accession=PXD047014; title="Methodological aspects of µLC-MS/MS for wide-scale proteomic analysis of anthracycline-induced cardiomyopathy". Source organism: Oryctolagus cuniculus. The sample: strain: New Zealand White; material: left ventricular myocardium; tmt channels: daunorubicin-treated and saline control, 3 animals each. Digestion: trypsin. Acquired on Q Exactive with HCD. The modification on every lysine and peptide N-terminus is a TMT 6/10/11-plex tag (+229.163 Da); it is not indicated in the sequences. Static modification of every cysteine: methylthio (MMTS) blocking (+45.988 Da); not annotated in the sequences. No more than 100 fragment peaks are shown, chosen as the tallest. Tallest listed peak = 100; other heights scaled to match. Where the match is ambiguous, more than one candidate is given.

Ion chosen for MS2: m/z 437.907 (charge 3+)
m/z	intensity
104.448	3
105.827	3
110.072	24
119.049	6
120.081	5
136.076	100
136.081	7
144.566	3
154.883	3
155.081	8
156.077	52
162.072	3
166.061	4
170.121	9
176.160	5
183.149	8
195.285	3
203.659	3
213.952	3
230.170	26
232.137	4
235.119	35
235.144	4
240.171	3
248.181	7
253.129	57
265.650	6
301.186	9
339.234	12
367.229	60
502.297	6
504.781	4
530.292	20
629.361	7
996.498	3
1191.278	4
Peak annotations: immonium H (110.072), immonium Y (136.076), GP internal (155.081), y1 (156.077), cleaved tag (230.170), y4++ (232.137), y2-H2O (235.119), y2 (253.129), b2++ (265.650), a1 (339.234), b1 (367.229), a2 (502.297), b2 (530.292), b3 (629.361)
Match: HYVYGPIPH [almost certain]
Modifications: only the fixed ones; Elemental formula: C61[13C]4H91N14[15N]O14; Share of listed intensity explained: 80%; Species: Oryctolagus cuniculus; Precursor neutral mass: 1310.699 Da; Specificity: one end was not made by the enzyme; Order not shown by the fragments: Y4-G5, P6-I7